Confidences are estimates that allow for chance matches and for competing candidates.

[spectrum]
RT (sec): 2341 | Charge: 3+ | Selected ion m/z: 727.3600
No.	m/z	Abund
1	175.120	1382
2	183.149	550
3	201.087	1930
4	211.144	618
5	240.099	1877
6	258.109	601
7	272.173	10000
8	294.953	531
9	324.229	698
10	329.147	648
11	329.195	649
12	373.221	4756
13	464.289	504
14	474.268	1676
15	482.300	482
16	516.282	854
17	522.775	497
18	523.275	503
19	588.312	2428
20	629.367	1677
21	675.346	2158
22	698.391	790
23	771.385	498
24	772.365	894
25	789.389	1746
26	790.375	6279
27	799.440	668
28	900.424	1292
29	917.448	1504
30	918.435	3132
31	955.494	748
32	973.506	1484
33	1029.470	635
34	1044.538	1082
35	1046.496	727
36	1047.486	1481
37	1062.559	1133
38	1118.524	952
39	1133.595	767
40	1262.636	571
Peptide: IPISAFSTSSAAEQNSNTTPR at M+1
Probability: 85%
Could also be: none of these - 15%
Modifications: none
Elemental formula: C91H147N27O35
Intensity explained: 76%
Bonds covered: 14 of 20
Precursor neutral mass: 2179.058 Da (M+1 peak)
Order not fixed by the main ion series: I1-P2, S4-A5, S7-A11
Fragment matches: y1 at 175.120; a2 at 183.149; internal AE at 201.087; b2 at 211.144; internal EQ-H2O at 240.099; internal EQ at 258.109; y2 at 272.173; b3 at 324.229; internal AEQ at 329.147; y3 at 373.221; b5-H2O at 464.289; y4 at 474.268; b5 at 482.300; internal PISAF at 516.282; y5 at 588.312; b6 at 629.367; y6 at 675.346; b7-H2O at 698.391; y7-H2O at 771.385; y7-NH3 at 772.365; y7 at 789.389; b8-H2O at 799.440; y8-NH3 at 900.424; y8 at 917.448; b10-H2O at 973.506; y9-NH3 at 1029.470; b11-H2O at 1044.538; y9 at 1046.496; b11 at 1062.559; b12 at 1133.595; b13 at 1262.636

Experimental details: In terms of species, the sample is from Homo sapiens. Proteolysis was carried out with trypsin. The method of fragmentation was HCD.